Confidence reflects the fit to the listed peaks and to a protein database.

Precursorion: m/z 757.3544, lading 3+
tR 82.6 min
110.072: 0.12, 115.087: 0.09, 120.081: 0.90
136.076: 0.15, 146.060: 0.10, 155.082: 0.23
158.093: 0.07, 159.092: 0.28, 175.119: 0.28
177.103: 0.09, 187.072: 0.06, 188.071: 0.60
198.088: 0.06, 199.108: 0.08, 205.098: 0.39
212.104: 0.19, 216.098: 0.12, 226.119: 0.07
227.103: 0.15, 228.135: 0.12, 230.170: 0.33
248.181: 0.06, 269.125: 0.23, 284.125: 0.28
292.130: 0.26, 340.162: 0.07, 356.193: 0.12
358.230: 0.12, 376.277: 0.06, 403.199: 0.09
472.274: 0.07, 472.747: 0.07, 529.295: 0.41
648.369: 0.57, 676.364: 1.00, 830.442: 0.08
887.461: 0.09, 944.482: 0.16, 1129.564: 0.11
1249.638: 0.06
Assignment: (+229.16)-QGGGFPGGGAGGFGPEGFSQSW
Match confidence: 90%
Modifications: a TMT 6/10/11-plex tag on the N-terminus
Chemical formula: C100[13C]4H141N26[15N]O31
Monoisotopic mass: 2269.0391 Da
Explained intensity: 74%
Precursor neutral mass: 2269.041 Da
Specificity: one end was not made by the enzyme
Order taken from the database: P6-G7, A10-G12, F13-Q20
Ion assignments:
* 120.081 = imm F
* 155.082 = internal PG
* 159.092 = imm W
* 187.072 = internal EG
* 198.088 = internal SQ-H2O
* 199.108 = internal PE-CO
* 205.098 = y1+
* 212.104 = internal PGG
* 216.098 = internal SQ
* 227.103 = internal PE
* 230.170 = whole tag
* 269.125 = internal PGGG
* 284.125 = internal GPE
* 292.130 = y2+
* 340.162 = internal PGGGA
* 358.230 = b1+
* 472.274 = b3+
* 529.295 = b4+
* 648.369 = a5+
* 676.364 = b5+
* 830.442 = b7+
* 887.461 = b8+
* 944.482 = b9+
* 1129.564 = b12+

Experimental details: The sample analysed here came from Drosophila melanogaster. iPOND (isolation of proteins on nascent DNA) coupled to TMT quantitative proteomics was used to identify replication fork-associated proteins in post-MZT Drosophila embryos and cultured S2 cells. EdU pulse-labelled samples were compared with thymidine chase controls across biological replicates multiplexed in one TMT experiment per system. Enzymatic digestion was performed using trypsin. Precursors were fragmented using HCD.